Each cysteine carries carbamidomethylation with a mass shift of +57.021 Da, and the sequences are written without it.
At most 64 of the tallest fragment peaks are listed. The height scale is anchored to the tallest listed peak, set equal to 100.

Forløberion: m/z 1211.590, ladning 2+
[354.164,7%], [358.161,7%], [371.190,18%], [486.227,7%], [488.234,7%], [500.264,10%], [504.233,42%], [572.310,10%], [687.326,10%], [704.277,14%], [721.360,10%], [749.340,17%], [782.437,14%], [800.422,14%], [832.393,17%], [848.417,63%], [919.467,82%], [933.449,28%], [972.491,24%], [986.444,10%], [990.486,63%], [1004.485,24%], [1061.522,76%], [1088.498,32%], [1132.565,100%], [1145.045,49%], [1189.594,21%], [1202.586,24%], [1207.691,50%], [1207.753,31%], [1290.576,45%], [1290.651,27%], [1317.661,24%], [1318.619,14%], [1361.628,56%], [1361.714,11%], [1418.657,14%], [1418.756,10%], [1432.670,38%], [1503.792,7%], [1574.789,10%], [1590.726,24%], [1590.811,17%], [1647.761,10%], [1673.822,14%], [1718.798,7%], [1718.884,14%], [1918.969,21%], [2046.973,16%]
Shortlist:
* GKFTAEDVAAAAGGATATGASLQEID, probability 0.99
Formula: C102H164N28O40
Calculated monoisotopic mass: 2421.1660 Da
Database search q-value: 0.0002
Residues the ladder does not order: G1-D7, G14-A15, G19-L22, E24-D26
Interpreted peaks: 504.233 y4+, 832.393 y8+, 933.449 y9+, 1004.485 y10+, 1361.628 y15+, 1432.670 y16+, 1574.789 y18+, 1673.822 y19+, 749.340 b7+, 848.417 b8+, 919.467 b9+, 990.486 b10+, 1061.522 b11+, 1132.565 b12+, 1189.594 b13+, 1317.661 b15+, 1918.969 b22+, 2046.973 b23+, 358.161 y3-H2O+, 486.227 y4-H2O+, 687.326 y6-NH3+, 1088.498 y11-NH3+, 972.491 b10-H2O+, 1202.586 precursor-H2O++, 371.190 internal LQE

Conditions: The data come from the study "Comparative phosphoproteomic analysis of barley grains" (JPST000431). Recorded for this sample: organism: Hordeum vulgare; material: seed embryo; extract: phosphopeptide enrichment (HAMMOC). The protease here was trypsin. Which instrument? TripleTOF 5600.